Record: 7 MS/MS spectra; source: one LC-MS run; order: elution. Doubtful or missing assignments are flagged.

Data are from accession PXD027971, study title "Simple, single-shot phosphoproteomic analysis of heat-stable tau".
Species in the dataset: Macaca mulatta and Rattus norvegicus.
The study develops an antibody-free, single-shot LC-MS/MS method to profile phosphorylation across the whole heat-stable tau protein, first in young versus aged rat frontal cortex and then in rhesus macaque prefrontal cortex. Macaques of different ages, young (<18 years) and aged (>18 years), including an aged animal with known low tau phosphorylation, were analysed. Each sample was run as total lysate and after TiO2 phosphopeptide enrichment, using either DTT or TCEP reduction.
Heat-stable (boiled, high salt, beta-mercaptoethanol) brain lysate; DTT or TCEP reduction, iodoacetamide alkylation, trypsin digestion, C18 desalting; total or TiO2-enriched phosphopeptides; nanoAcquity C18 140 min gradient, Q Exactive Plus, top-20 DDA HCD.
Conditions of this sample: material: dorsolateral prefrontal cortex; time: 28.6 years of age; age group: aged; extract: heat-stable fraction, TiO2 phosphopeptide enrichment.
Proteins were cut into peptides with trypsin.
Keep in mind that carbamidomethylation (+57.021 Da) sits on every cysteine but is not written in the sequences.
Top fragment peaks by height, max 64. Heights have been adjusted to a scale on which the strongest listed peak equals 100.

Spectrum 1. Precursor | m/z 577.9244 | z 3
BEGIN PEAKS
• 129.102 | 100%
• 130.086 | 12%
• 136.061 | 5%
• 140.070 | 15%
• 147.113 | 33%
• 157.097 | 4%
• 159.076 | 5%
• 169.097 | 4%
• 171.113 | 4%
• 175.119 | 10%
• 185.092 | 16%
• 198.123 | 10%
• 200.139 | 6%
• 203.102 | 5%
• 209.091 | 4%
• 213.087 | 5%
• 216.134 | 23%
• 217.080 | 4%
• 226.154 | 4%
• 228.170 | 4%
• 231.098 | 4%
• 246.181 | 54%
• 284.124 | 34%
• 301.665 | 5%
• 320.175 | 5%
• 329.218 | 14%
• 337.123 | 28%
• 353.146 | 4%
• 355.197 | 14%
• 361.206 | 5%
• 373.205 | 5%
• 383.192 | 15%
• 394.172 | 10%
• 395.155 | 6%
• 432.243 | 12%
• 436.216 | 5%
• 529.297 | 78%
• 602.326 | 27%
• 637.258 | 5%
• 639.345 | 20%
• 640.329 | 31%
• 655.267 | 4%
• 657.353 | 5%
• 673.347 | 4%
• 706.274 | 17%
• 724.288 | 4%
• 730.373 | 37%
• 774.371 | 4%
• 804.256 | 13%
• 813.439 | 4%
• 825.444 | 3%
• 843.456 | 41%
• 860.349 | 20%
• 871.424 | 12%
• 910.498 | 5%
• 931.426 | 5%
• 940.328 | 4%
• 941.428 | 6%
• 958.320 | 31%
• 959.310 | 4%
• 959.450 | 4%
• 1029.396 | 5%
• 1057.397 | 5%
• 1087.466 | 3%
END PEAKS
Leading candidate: ETGTEHS[Phospho]PGVQPADVK
Reliability: highly likely, 90%
Other contenders: ETGT[Phospho]EHSPGVQPADVK, less likely, 5%
Too few site-determining ions to place the modification firmly.
Fragment matches, taking the likeliest candidate:
ion	m/z
y1-H2O	129.102
y1-NH3	130.086
y1	147.113
a2	203.102
b2-H2O	213.087
y2-H2O	228.170
b2	231.098
y2	246.181
PAD internal	284.124
y6-H2O++	320.175
y3	361.206
PADV internal	383.192
y4	432.243
y5	529.297
b6-H2O	637.258
y6-H2O	639.345
y6-NH3	640.329
b6	655.267
y6	657.353
b7-H3PO4	724.288
b7-H2O	804.256
y8	813.439
y9	910.498
b9-H2O	958.320
b10-H2O	1057.397

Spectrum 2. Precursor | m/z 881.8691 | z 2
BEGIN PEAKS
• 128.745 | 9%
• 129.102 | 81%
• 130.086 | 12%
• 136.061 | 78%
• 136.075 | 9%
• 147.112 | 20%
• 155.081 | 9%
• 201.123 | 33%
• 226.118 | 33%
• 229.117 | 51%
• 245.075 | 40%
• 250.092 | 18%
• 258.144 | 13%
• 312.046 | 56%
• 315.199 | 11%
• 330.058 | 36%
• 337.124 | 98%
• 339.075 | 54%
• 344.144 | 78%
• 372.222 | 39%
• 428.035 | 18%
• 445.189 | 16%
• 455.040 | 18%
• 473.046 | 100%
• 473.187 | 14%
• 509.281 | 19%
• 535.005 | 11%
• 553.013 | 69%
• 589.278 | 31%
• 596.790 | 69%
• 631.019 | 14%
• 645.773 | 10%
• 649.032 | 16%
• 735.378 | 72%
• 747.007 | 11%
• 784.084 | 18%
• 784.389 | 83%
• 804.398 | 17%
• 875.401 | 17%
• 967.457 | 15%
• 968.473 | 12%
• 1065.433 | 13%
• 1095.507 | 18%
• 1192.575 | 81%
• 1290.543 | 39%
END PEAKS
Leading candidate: VEDEPGAYS[Phospho]PEHGPAK
Reliability: almost certain, 99%
Other contenders: none
Fragment matches:
ion	m/z
y1-H2O	129.102
y1-NH3	130.086
Imm-Y	136.075
y1	147.112
a2	201.123
PGA internal	226.118
b2	229.117
y3	315.199
b3	344.144
y4	372.222
a4	445.189
b4	473.187
y5	509.281
y12-H3PO4++	596.790
y12++	645.773
y7	735.378
y8-H3PO4	804.398
y9-H3PO4	967.457
y9	1065.433
y11-H3PO4	1095.507
y12-H3PO4	1192.575
y12	1290.543

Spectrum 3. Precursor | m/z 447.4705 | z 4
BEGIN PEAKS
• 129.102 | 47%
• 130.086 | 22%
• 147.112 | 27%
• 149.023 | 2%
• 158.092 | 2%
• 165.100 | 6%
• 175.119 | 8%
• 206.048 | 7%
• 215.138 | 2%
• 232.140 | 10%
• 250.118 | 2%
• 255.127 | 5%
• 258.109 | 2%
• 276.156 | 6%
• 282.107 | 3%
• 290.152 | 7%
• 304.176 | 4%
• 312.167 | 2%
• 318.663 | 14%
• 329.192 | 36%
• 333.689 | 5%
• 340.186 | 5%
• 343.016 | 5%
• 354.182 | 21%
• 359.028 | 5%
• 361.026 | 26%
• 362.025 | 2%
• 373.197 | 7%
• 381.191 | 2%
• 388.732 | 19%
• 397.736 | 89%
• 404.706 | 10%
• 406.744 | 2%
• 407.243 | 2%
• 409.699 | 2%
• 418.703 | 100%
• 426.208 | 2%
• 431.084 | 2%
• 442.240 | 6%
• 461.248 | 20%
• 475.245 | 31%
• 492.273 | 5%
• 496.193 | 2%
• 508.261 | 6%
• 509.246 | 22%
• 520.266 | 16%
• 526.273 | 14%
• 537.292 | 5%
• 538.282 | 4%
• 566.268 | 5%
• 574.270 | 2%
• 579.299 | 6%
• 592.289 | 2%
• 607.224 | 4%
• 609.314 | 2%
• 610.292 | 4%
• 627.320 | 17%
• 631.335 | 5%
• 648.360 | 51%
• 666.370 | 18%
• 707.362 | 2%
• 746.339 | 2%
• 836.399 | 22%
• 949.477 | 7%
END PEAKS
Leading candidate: ARVDHGAEIITQS[Phospho]PGR
Reliability: almost certain, 99%
Other contenders: none
Fragment matches:
ion	m/z
y1-NH3	158.092
y3++	165.100
y1	175.119
y2	232.140
GAE internal	258.109
b5++	290.152
y3-NH3	312.167
b6++	318.663
y3	329.192
b7++	354.182
b8-H2O++	409.699
b8++	418.703
b4	442.240
b9++	475.245
y4	496.193
RVDH internal	508.261
y5-H3PO4	526.273
b5	579.299
y5-NH3	607.224
y6-H3PO4	627.320
b7	707.362
b8	836.399
b9	949.477

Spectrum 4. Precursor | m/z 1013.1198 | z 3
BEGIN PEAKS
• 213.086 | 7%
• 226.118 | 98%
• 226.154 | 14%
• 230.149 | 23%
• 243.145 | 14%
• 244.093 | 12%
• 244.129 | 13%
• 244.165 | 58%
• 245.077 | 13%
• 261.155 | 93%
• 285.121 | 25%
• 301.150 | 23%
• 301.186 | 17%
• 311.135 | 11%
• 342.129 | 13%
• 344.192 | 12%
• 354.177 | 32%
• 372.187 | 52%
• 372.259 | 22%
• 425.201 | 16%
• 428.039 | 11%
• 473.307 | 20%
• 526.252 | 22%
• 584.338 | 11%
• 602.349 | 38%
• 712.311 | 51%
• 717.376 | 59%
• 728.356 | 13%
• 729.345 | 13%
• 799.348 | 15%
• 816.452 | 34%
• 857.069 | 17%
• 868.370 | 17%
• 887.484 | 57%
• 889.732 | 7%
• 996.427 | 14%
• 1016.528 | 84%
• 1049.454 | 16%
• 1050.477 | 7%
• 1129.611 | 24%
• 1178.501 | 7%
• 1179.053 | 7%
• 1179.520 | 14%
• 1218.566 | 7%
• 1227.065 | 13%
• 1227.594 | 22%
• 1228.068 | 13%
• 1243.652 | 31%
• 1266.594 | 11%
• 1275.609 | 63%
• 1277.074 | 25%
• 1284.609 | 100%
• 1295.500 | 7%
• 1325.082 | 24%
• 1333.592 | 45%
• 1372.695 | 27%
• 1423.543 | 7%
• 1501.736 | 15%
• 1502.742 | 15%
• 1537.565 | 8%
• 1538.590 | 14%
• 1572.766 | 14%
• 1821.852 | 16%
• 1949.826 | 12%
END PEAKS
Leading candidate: ATAQPPTETGES[Phospho]SQAEENIEAVDETKPK
Reliability: less likely, 30%
Other contenders: ATAQPPT[Phospho]ETGESSQAEENIEAVDETKPK, less likely, 25%; ATAQPPTETGESS[Phospho]QAEENIEAVDETKPK, less likely, 25%; ATAQPPTET[Phospho]GESSQAEENIEAVDETKPK, less likely, 20%
Too few site-determining ions to place the modification firmly.
Fragment matches, taking the likeliest candidate:
ion	m/z
b3-H2O	226.118
y2-H2O	226.154
TK internal	230.149
EN internal	244.093
b3	244.129
y2	244.165
DE internal	245.077
TAQ internal	301.150
a4	344.192
b4-H2O	354.177
b4	372.187
y3	372.259
PPTE internal	425.201
y4	473.307
PPTET internal	526.252
y5-H2O	584.338
y5	602.349
y6	717.376
y7	816.452
y8	887.484
y9	1016.528
y10	1129.611
y11	1243.652
y24-H3PO4++	1284.609
y24-NH3++	1325.082
y24++	1333.592
y12	1372.695
y13	1501.736
y13 iso1	1502.742
y14	1572.766

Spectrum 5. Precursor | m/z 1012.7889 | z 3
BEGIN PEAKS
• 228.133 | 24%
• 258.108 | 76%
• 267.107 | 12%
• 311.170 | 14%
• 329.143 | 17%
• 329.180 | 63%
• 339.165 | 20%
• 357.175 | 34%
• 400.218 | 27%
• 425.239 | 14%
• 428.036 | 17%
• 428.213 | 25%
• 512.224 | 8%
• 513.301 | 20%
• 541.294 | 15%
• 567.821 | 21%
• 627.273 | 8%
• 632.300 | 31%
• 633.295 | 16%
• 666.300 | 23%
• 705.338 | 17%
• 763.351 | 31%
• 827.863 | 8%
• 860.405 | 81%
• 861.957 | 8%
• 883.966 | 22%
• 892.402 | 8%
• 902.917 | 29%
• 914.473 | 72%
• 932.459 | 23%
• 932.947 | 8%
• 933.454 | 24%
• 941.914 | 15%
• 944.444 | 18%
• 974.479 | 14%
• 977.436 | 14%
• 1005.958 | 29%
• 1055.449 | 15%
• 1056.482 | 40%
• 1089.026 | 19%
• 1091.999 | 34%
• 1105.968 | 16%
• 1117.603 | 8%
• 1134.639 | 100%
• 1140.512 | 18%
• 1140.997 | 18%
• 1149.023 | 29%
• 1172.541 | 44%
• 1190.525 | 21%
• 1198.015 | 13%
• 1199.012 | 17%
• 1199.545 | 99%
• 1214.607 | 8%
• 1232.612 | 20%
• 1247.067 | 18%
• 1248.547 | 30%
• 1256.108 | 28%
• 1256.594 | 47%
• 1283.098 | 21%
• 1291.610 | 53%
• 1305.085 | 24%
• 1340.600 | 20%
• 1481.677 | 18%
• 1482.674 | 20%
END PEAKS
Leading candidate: AEGVALTNATGAVESTSQAGDRGS[Phospho]VSSYDR
Reliability: about even, 45%
Other contenders: AEGVALTNATGAVES[Phospho]TSQAGDRGSVSSYDR, less likely, 20%; AEGVALTNATGAVESTS[Phospho]QAGDRGSVSSYDR, less likely, 15%; AEGVALTNATGAVEST[Phospho]SQAGDRGSVSSYDR, less likely, 10%
Too few site-determining ions to place the modification firmly.
Fragment matches, taking the likeliest candidate:
ion	m/z
GVA internal	228.133
b3	258.108
a4	329.180
b4-H2O	339.165
b4	357.175
a5	400.218
b5	428.213
a6	513.301
b6	541.294
y5	627.273
y16-H3PO4++	827.863
y17-H3PO4++	892.402
y18-H3PO4++	941.914
y19-H3PO4++	977.436
y20-H3PO4++	1005.958
y21-H3PO4++	1056.482
y22-H3PO4++	1091.999
y22++	1140.997
y23-H3PO4++	1149.023
y23++	1198.015
y24-H3PO4++	1199.545
y24++	1248.547
y25-H3PO4++	1256.108
y26-H3PO4++	1291.610
y25++	1305.085
y26++	1340.600

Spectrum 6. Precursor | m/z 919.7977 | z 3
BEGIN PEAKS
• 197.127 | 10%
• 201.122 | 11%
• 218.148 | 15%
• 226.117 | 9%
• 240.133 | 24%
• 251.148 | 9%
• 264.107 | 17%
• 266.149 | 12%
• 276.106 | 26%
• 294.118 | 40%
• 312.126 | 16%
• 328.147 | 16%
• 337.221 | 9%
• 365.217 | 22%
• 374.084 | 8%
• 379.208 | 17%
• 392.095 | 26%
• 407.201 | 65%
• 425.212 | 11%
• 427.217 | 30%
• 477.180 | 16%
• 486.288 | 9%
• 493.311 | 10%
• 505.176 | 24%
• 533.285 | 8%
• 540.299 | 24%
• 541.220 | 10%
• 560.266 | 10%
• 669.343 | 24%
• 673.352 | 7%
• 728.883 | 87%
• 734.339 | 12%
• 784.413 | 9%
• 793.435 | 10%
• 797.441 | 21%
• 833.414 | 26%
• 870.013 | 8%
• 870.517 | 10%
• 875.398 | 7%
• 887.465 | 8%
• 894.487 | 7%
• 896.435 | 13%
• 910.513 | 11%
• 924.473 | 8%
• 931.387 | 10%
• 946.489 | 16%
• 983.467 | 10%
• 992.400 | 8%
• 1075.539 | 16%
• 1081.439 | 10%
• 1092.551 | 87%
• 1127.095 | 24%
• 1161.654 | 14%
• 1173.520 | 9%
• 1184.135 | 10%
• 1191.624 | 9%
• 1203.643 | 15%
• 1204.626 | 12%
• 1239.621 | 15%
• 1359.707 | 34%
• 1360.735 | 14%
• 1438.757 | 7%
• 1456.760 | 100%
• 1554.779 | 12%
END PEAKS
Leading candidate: S[Phospho]SHLPTEVIEKPPAVPVSFEISDAK
Reliability: highly likely, 85%
Other contenders: SS[Phospho]HLPTEVIEKPPAVPVSFEISDAK, less likely, 15%
Too few site-determining ions to place the modification firmly.
Fragment matches, taking the likeliest candidate:
ion	m/z
VP internal	197.127
y2-NH3	201.122
y2	218.148
HL internal	251.148
PPA internal	266.149
b3-H3PO4	294.118
PTE internal	328.147
PPAV internal	365.217
b3-H2O	374.084
b3	392.095
b4-H3PO4	407.201
PTEV internal	427.217
a4	477.180
b4	505.176
y5	533.285
PTEVI internal	540.299
PVSFE internal	560.266
PTEVIE internal	669.343
PVSFEI internal	673.352
y14++	728.883
b7-H3PO4	734.339
b15-H3PO4++	784.413
b15++	833.414
y8	896.435
b8	931.387
b9-H3PO4	946.489
b10-H3PO4	1075.539
y10	1092.551
y21++	1127.095
b10	1173.520
y11	1191.624
b11-H3PO4	1203.643
y13	1359.707
y14-H2O	1438.757
y14	1456.760

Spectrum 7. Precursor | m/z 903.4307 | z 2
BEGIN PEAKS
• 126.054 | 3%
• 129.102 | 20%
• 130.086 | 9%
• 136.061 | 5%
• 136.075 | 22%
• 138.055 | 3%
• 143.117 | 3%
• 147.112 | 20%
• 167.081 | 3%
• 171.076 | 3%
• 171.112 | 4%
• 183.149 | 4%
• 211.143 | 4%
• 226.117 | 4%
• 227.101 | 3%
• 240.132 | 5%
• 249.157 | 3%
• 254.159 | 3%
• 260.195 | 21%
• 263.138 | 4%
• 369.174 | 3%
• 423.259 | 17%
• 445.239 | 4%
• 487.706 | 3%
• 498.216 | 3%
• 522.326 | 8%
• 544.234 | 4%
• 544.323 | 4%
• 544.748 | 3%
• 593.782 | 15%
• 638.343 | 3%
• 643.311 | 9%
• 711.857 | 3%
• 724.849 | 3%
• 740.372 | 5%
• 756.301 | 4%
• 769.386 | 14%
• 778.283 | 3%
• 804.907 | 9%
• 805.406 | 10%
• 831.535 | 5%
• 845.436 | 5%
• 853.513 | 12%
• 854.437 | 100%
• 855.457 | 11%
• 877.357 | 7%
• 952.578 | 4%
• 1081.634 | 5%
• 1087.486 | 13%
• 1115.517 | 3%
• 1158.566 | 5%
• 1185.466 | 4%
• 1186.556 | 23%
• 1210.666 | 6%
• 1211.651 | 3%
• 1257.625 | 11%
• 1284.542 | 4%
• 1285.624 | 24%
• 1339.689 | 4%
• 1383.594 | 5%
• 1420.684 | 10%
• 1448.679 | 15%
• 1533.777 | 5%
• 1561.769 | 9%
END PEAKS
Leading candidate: EPPSSS[Phospho]RLETQRNPK
Reliability: about even, 50%
Other contenders: EPPSSSRLET[Phospho]QRNPK, less likely, 20%; EPPS[Phospho]SSRLETQRNPK, less likely, 10%; EPPSS[Phospho]SRLETQRNPK, less likely, 10%
Too few site-determining ions to place the modification firmly.
Fragment matches, taking the likeliest candidate:
ion	m/z
y1-H2O	129.102
y1-NH3	130.086
y1	147.112
b2	227.101
PPSS internal	369.174
b5	498.216
parent-H3PO4++	854.437
y10-H3PO4	1210.666
b12	1448.679
b14-H3PO4	1561.769